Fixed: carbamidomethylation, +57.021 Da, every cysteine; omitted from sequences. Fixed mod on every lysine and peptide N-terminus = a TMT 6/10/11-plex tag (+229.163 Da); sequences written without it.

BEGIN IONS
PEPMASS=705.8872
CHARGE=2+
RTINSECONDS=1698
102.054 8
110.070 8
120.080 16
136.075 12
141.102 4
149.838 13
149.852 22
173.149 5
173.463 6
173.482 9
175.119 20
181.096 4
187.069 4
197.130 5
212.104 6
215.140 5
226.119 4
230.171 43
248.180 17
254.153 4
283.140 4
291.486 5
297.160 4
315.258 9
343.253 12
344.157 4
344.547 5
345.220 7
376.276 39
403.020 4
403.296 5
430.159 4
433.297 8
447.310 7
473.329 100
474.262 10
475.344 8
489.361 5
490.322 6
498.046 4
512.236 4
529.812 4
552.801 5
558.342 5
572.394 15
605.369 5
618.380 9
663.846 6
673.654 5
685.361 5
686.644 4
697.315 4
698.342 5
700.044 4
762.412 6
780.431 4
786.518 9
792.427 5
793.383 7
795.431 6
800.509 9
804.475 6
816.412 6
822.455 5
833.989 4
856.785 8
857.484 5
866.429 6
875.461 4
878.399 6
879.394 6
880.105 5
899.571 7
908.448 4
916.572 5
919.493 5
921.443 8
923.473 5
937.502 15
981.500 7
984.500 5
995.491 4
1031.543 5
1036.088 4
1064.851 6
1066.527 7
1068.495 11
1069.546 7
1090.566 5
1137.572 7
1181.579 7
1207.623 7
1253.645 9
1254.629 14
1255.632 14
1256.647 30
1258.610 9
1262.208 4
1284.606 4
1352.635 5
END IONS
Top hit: LFQGFDEAVR
Confidence: 90%
Molecular formula: C62[13C]4H100N15[15N]O18
Theoretical neutral mass: 1409.7506 Da
Backbone bonds with an ion: 7 of 9
Source protein: peptidylprolyl isomerase (CHLRE_16g673953v5, A0A2K3CVS8)
Precursor neutral mass: 1409.760 Da
Fragment matches: y1 at 175.119 | y3 at 345.220 | y4 at 474.262 | y7 at 793.383 | y8 at 921.443 | y9 at 1068.495 | b1 at 343.253 | b2 at 490.322 | b3 at 618.380 | b6 at 937.502 | b7 at 1066.527 | b8 at 1137.572 | b5-H2O at 804.475 | b6-H2O at 919.493 | a1 at 315.258 | E immonium at 102.054 | F immonium at 120.080 | tag ion at 230.171

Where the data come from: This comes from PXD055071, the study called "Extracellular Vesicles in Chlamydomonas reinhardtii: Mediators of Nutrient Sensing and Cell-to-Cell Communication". Origin (species): Chlamydomonas reinhardtii. The study examines extracellular vesicles released by the green microalga Chlamydomonas reinhardtii at different growth stages and under nitrogen depletion. EV proteomes were compared across logarithmic growth, nitrogen depletion and plateau (stationary) stage cultures, each in triplicate. Cells grown in TAP or nitrogen-free TAP under continuous light at 25 °C; extracellular vesicles isolated from culture medium and proteins analysed by LC-MS/MS on an Orbitrap Fusion. Conditions of this sample: material: extracellular vesicles from culture medium. Protease: trypsin. Acquired on Orbitrap Fusion with HCD.